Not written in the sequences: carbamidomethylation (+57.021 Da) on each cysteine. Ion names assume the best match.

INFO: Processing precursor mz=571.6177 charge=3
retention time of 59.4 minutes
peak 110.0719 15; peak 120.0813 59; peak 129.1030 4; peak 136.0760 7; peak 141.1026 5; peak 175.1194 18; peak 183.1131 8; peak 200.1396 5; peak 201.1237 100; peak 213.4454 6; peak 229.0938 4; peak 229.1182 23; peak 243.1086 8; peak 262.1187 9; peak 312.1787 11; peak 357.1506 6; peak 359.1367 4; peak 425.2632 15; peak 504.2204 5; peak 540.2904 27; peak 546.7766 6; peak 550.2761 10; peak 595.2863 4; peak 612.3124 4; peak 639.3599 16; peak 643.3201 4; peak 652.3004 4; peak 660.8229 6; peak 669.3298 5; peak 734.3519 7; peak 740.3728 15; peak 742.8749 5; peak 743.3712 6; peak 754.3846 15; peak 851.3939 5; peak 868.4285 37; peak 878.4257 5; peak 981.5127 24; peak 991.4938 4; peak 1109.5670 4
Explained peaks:
201.1237 → a2
120.0813 → imm F
868.4285 → y7
540.2904 → y4
981.5127 → y8
229.1182 → b2
175.1194 → y1
639.3599 → y5
110.0719 → imm H
425.2632 → y3
754.3846 → y6
312.1787 → y2
262.1187 → int(FN)
243.1086 → int(NQ)
734.3519 → y12-NH3^2
743.3712 → y12^2 iso1
546.7766 → y9-NH3^2
357.1506 → int(NNQ)
660.8229 → y11-NH3^2
669.3298 → y11^2
504.2204 → int(FNNQ)
742.8749 → y12^2
1109.5670 → y9
612.3124 → y10^2
229.0938 → int(NN)
Interpretation: DLFNNQLNDVDLHR (firm, 99%)
Monoisotopic mass: 1711.8278 Da; Precursor error: +2.0 ppm; Share of listed intensity explained: 83%; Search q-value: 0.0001; Protein match: Dipeptidase (dpep1, F1QFU9); Taxon: Danio rerio; Measured neutral mass: 1711.831 Da; Residues whose order the peaks leave open: D1-L2

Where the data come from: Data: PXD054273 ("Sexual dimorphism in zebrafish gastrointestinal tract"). Sample from Danio rerio. Sample conditions: material: gastrointestinal tract. The proteins underwent trypsin digestion. Spectra were acquired by HCD fragmentation; the instrument was Q Exactive HF.